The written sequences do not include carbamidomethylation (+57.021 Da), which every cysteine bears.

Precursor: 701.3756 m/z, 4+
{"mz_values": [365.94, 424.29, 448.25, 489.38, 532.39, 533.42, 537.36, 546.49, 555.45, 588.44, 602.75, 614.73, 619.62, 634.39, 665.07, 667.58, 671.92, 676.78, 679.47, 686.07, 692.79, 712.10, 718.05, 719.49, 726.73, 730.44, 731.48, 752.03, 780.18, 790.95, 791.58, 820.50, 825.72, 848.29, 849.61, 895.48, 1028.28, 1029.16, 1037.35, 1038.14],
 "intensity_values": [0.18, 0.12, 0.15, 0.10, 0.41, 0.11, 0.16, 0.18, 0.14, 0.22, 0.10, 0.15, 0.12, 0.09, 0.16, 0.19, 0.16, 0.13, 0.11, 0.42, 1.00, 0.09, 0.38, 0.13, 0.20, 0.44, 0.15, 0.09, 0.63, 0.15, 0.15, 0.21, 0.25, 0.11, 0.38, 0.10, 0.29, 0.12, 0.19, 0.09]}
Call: EQAHWGRDEIEVGRPLAKPTPIFR (confidence 0.90)
PTMs: none; Elemental formula: C126H196N38O35; Calculated mass: 2801.4725 Da; Precursor error: +0.3 ppm; Intensity explained: 44%
Interpreted peaks:
532.39 y4
730.44 y6
365.94 y6(2+)
726.73 y13(2+)
790.95 y14(2+)
780.18 y20(3+)
825.72 y21(3+)
849.61 y22(3+)
1037.35 b18(2+)
448.25 b4-H2O
1028.28 b18-H2O(2+)
555.45 b9(2+) or b14(3+)
676.78 y12(2+) or b11(2+)
533.42 y4 13C
731.48 y6 13C

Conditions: Sample origin: Cutibacterium granulosum DSM 20700. The peptides come from proteins digested with trypsin. The peptide ions were fragmented by CID; the mass spectrometer was Orbitrap Fusion Lumos. Fragment masses are of low resolution, good to about 0.5 m/z.